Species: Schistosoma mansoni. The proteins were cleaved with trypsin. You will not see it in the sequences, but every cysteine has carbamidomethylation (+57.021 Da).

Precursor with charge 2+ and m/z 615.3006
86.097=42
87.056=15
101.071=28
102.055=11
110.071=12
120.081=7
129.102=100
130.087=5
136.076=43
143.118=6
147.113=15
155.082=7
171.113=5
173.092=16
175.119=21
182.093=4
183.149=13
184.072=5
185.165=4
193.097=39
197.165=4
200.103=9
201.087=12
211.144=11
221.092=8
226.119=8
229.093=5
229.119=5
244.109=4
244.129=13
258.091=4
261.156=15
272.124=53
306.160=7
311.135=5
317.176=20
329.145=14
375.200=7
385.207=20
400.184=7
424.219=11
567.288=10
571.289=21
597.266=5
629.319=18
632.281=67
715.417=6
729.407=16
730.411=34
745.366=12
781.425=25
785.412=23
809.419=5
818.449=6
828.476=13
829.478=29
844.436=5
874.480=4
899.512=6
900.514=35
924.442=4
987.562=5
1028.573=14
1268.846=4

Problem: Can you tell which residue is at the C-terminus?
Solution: Lysine (K).

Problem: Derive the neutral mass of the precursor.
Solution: 1228.587 Da, the result of (m/z minus 1.00728) times 2.

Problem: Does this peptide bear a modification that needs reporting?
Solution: No modifications to list.

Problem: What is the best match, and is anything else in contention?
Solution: GYNNPIFYNK
Estimated probability: 99%

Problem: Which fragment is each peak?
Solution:
y1: 147.113
y2: 261.156
y3: 424.219
y4: 571.289
y6: 781.425
b2: 221.092
y1-H2O: 129.102
y1-NH3: 130.087
y2-NH3: 244.129
a2: 193.097
imm L/I: 86.097
imm N: 87.056
imm F: 120.081
imm Y: 136.076
Likely also present: AEQAVNPLVMR/2 at m/z 614.33, with y1 175.119, b2 201.087, y2 306.160, b3 329.145, b4 400.184, y6 729.407, y7 828.476, y8 899.512